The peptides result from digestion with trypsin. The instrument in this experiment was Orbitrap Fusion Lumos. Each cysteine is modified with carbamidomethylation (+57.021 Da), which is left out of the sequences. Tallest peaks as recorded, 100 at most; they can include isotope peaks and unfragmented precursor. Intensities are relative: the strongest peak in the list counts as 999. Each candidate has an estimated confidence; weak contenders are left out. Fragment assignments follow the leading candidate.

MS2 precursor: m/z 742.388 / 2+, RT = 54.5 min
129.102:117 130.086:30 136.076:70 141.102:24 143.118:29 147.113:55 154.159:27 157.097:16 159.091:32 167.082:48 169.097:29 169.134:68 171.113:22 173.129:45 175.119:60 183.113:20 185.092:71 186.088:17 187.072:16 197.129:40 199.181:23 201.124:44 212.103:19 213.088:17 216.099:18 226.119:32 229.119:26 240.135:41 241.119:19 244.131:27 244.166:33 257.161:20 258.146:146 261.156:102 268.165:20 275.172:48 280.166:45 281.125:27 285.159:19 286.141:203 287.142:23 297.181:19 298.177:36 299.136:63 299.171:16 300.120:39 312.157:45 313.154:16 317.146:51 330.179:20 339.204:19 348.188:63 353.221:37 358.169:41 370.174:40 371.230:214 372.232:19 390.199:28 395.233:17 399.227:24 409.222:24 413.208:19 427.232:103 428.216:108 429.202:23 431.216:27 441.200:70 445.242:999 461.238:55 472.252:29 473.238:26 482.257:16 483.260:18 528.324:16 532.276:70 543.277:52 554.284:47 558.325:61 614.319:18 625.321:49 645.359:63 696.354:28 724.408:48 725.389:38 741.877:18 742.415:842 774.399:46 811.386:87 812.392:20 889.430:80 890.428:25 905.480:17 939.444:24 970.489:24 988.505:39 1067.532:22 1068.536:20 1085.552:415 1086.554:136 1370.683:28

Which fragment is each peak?
y(1): 147.113
y(2): 275.172
y(3): 390.199
y(4): 461.238
y(5): 532.276
y(6): 645.359
y(7): 774.399
y(8): 889.430
y(9): 988.505
y(10): 1085.552
y(10)(2+): 543.277
y(13): 1370.683
b(2): 229.119
b(3): 286.141
b(4): 399.227
y(1)-H2O: 129.102
y(1)-NH3: 130.086
y(2)-H2O: 257.161
y(9)-H2O: 970.489
y(10)-H2O: 1067.532
a(2): 201.124
a(3): 258.146
a(4): 371.230
int. GIP: 268.165
int. PVD: 312.157
int. DELA: 429.202
int. PVDE: 441.200
int. PVDEL: 554.284
int. PVDELA: 625.321
b(3) iso1: 287.142
a(4) iso1: 372.232
y(8) iso1: 890.428
y(10)-H2O iso1: 1068.536
y(10) iso1: 1086.554

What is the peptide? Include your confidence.
IN(deam)GIPVDELAADQK
Posterior probability: 0.99

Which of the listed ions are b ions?
b2, b3 and b4.

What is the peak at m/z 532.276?
At m/z 532.276 the ion is y(5), which denotes the last 5 residues (AADQK), charge 1+.